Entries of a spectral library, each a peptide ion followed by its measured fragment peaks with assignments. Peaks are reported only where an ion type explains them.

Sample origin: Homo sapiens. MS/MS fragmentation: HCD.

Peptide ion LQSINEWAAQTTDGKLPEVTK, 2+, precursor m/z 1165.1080
• 147.112;11 [y1]
• 159.092;8 [imm W]
• 201.122;9 [SI internal]
• 242.150;49 [b2]
• 244.092;28 [NE internal]
• 248.160;10 [y2]
• 311.172;36 [b3-H2O]
• 326.171;12 [PEV internal]
• 329.182;37 [b3]
• 347.228;16 [y3]
• 357.175;10 [INE internal]
• 424.251;8 [b4-H2O]
• 539.280;10 [b5-NH3]
• 573.323;100 [y5]
• 668.326;7 [b6-NH3]
• 685.338;11 [b6]
• 686.404;16 [y6]
• 871.514;31 [y8]
• 1087.590;11 [y10]
• 1188.643;28 [y11]
• 1316.708;13 [y12]
• 1387.741;30 [y13]
• 1458.772;31 [y14]
• 1644.856;12 [y15]
How sure: very high

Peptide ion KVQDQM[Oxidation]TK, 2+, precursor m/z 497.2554
• 129.102;100 [y1-H2O]
• 130.086;4 [y1-NH3]
• 147.113;5 [y1]
• 211.144;5 [b2-NH3]
• 228.170;4 [b2]
• 248.160;13 [y2]
• 395.196;5 [y3]
• 454.228;4 [b4-NH3]
• 459.255;14 [y4-CH4SO]
• 465.255;60 [p-CH4SO++]
• 471.256;16 [b4]
• 488.745;18 [p-NH3++]
• 523.257;16 [y4]
• 574.280;6 [y5-CH4SO]
• 638.284;15 [y5]
• 702.343;28 [y6-CH4SO]
• 748.333;4 [y6-H2O]
• 766.339;44 [y6]
• 801.410;35 [y7-CH4SO]
• 865.413;27 [y7]
How sure: very high

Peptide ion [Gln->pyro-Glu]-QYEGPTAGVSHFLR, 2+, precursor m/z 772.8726
• 120.080;13 [imm F]
• 175.118;17 [y1]
• 187.070;6 [EG internal]
• 238.117;13 [GPT-H2O internal]
• 247.106;14 [a2]
• 256.128;7 [GPT internal]
• 275.101;11 [b2]
• 288.201;8 [y2]
• 435.269;14 [y3]
• 443.746;8 [y8++]
• 461.166;9 [b4]
• 542.795;23 [y10++]
• 571.306;23 [y11++]
• 572.326;17 [y4]
• 635.827;6 [y12++]
• 641.252;23 [b6-H2O]
• 659.264;7 [b6]
• 659.360;46 [y5]
• 712.289;11 [b7-H2O]
• 758.427;14 [y6]
• 815.447;100 [y7]
• 886.485;52 [y8]
• 987.531;18 [y9]
• 1084.587;18 [y10]
• 1141.614;14 [y11]
How sure: very high